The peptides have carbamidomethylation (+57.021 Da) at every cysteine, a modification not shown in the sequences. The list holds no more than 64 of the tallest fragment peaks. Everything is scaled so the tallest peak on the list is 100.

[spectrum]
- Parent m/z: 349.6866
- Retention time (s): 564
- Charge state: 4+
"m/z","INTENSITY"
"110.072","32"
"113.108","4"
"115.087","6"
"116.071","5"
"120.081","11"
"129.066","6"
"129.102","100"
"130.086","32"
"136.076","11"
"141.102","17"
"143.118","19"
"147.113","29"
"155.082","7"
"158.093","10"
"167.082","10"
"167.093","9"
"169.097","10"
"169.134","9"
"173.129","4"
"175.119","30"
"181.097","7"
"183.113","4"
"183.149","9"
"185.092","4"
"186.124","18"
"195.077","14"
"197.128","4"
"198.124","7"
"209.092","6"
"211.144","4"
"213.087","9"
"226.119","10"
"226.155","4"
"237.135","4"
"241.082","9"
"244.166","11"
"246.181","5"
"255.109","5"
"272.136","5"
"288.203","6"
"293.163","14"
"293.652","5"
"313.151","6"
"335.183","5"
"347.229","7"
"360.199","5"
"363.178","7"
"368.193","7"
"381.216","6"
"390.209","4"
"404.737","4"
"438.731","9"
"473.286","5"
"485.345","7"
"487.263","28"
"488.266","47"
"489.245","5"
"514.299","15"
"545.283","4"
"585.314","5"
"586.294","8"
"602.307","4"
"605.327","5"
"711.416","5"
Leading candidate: no confident match

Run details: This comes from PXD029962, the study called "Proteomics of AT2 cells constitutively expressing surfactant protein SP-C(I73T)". Sample species: Mus musculus. Protease used: trypsin. Spectra were recorded on Q Exactive HF using HCD fragmentation.